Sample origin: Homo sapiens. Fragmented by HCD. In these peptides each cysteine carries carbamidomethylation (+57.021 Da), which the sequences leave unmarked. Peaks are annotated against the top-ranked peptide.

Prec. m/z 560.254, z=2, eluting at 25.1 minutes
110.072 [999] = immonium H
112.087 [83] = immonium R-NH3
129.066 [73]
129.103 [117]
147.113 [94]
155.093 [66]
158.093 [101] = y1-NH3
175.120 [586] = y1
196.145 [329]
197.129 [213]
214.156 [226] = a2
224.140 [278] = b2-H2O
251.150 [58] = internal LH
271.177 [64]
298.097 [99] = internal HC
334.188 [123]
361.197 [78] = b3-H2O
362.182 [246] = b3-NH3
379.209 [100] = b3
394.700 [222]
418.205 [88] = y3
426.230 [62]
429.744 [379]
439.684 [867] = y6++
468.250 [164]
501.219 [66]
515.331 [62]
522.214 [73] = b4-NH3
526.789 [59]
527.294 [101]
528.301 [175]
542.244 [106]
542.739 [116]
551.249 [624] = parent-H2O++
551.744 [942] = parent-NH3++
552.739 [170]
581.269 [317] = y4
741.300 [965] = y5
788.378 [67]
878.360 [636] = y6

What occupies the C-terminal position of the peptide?
R (arginine).

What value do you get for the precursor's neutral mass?
Multiplying (m/z − 1.00728) by 2 gives a neutral mass of 1118.493 Da.

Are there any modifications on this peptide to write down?
Modifications to report: none.

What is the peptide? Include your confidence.
QLHCYNER
Chance of being right: 99%